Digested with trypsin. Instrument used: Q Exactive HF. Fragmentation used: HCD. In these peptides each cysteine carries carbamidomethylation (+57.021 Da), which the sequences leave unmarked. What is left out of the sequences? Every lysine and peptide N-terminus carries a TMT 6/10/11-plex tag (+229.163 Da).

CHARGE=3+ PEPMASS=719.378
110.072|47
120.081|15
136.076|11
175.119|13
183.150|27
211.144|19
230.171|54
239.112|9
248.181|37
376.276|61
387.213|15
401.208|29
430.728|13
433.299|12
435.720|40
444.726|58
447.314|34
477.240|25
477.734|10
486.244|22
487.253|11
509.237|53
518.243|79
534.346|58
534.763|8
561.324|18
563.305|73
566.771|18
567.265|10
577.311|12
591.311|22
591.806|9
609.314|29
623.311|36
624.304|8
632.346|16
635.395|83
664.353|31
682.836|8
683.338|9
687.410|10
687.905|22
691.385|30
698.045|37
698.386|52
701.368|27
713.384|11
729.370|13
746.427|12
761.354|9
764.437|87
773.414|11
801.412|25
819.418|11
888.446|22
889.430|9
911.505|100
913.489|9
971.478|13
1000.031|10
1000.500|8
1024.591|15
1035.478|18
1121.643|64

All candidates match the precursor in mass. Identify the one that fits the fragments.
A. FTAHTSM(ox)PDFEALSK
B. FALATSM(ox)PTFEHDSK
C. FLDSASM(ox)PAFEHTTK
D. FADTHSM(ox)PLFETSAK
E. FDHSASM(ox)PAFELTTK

The answer is D. Compare the matched b and y ions: 1 for A, 1 for B, 1 for C, 19 for D and 1 for E.

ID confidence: confident, 99%
Ions assigned: 376.276 (y1) | 447.314 (y2) | 534.346 (y3) | 635.395 (y4) | 764.437 (y5) | 911.505 (y6) | 1024.591 (y7) | 1121.643 (y8) | 561.324 (y8++) | 563.305 (b3) | 664.353 (b4) | 801.412 (b5) | 401.208 (b5++) | 888.446 (b6) | 444.726 (b6++) | 1035.478 (b7) | 518.243 (b7++) | 566.771 (b8++) | 623.311 (b9++) | 746.427 (y5-H2O) | 435.720 (b6-H2O++) | 971.478 (b7-CH4SO) | 509.237 (b7-H2O++) | 773.414 (a5) | 698.045 (precursor-CH4SO+++) | 183.150 (int. PL-CO) | 211.144 (int. PL) | 487.253 (int. PLFE) | 110.072 (H immonium) | 120.081 (F immonium) | 230.171 (cleaved tag)